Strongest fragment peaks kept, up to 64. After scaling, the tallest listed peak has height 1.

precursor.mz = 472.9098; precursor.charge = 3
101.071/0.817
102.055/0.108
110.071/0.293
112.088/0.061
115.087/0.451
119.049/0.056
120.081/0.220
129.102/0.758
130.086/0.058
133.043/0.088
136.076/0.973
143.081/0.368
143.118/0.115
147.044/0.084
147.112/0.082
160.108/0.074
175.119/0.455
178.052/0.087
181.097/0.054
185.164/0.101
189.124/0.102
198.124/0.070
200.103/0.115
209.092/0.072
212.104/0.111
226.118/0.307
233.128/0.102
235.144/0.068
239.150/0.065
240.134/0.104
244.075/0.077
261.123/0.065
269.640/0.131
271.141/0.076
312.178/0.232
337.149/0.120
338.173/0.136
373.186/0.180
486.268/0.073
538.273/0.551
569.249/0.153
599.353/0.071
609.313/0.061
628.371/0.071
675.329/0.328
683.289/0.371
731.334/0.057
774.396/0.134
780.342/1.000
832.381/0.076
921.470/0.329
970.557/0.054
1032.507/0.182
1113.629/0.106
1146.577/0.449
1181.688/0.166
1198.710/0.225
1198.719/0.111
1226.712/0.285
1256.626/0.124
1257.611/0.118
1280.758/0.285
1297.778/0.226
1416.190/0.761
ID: AAQPQFVHPEHR, probability 0.99
Chemical formula: C63H93N21O17 | Theoretical neutral mass: 1415.7058 Da | Error: +1.2 ppm | Explained intensity: 43% | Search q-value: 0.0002 | Species: Homo sapiens | Observed mass: 1415.708 Da
Assigned peaks:
101.071 → imm Q
102.055 → imm E
110.071 → imm H
112.088 → imm R-NH3
115.087 → a2
120.081 → imm F
143.081 → b2
175.119 → y1
261.123 → y4-NH3 2+
269.640 → y4 2+
271.141 → b3
312.178 → y2
338.173 → y5 2+
373.186 → int(PQF)
538.273 → y4
609.313 → int(PQFVH)
675.329 → y5
774.396 → y6
921.470 → y7
1032.507 → y8-NH3
1146.577 → y9
1256.626 → y10-H2O
1257.611 → y10-NH3

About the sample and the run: The sample was obtained from Homo sapiens. Sample conditions: material: cerebrospinal fluid. Digestion protease: trypsin. MS used: Q Exactive. Peaks come from MaxQuant's processed lists, in which most multiply charged fragments are given as 1+.